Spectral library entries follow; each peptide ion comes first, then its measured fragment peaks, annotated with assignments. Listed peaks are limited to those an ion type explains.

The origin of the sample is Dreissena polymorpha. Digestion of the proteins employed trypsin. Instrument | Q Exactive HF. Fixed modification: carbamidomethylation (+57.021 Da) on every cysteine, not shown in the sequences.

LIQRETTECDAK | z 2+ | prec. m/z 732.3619
101.071 34 immonium Q
129.102 564 y1-H2O
130.086 350 y1-NH3
133.043 33 immonium C(cam)
147.113 596 y1
199.180 336 a2
200.139 115 y2-H2O
201.123 29 y2-NH3
218.150 823 y2
227.175 40 b2
276.064 78 internal CD
333.177 146 y3
347.100 31 internal CDA
493.208 178 y4
511.339 34 b4
619.274 26 y10²⁺
622.255 25 y5
640.378 77 b5
723.354 81 precursor-H2O²⁺
741.429 83 b6
842.474 86 b7
943.520 77 a8
953.380 40 y8
971.512 336 b8
1109.478 26 y9
1131.540 37 b9
1237.550 27 y10
1246.573 999 b10
1289.621 29 a11
1317.603 176 b11
P(correct): 0.99

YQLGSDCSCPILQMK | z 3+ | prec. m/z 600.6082
129.102 390 y1-H2O
130.086 125 y1-NH3
133.043 518 immonium C(cam)
136.076 664 immonium Y
147.112 205 y1
275.101 60 b2-NH3
278.153 239 y2
292.129 605 b2
324.227 96 internal PIL
365.221 190 y6²⁺
373.173 123 internal LGSD
389.186 219 y3-NH3
405.212 158 b3
406.211 182 y3
452.288 269 internal PILQ
519.294 463 y4
632.380 157 y5
664.293 116 b6
729.432 999 y6
P(correct): 0.99

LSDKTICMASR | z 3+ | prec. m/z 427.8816
104.053 297 immonium M
112.087 95 immonium R-NH3
133.043 145 immonium C(cam)
158.092 110 y1-NH3
173.129 245 a2
175.119 458 y1
201.123 78 b2
203.066 81 internal SD
244.130 174 internal DK
245.128 146 y2-NH3
262.152 159 y2
292.078 74 internal CM
313.150 86 internal SDK-H2O
331.161 105 internal SDK
333.188 387 y3
363.113 75 internal CMA
375.170 40 internal TIC
432.207 164 internal SDKT
464.229 444 y4
483.745 170 y8²⁺
517.297 73 a5
527.281 95 b5-H2O
545.292 92 b5
584.779 62 y10²⁺
607.231 76 y5-NH3
624.258 912 y5
737.343 806 y6
820.375 202 y7-H2O
838.391 999 y7
966.486 84 y8
P(correct): 0.99